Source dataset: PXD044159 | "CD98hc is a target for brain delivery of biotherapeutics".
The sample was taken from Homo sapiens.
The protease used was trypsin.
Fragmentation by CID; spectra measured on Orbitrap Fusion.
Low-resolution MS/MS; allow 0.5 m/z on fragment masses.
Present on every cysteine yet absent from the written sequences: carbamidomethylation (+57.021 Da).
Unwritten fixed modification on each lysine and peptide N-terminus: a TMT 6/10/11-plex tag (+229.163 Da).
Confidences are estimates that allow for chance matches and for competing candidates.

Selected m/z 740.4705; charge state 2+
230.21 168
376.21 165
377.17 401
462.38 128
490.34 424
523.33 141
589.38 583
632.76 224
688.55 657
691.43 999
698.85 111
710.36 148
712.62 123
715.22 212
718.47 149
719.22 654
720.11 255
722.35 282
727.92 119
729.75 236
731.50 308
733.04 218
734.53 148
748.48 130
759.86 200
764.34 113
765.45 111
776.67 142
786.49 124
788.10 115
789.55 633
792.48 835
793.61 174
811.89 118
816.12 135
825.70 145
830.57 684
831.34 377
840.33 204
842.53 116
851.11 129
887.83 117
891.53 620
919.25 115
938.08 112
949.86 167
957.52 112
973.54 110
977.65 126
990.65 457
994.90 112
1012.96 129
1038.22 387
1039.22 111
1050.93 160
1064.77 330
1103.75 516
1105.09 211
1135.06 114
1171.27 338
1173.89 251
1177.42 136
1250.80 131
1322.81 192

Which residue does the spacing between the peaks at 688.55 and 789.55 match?
The spacing of 101.00 matches threonine (T), whose residue mass is 101.05.

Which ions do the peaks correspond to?
y1 +K = 376.21; y2 +F = 523.33; y4 +PA = 691.43; y5 +T = 792.48; y6 +V = 891.53; y7 +V = 990.65; y8 +I = 1103.75; b1 +F = 377.17; b2 +I = 490.34; b3 +V = 589.38; b4 +V = 688.55; b5 +T = 789.55; b7 +PA = 957.52; a2 = 462.38; parent-H2O++ = 731.50; y5 iso1 = 793.61

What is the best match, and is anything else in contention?
FIVVTPAFK (confidence 99%)

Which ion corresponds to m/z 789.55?
m/z 789.55 is assigned as b5, that is, the first 5 residues (FIVVT), charge 1+.

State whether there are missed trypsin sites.
Zero.

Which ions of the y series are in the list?
y1, y2, y4, y5, y6, y7 and y8.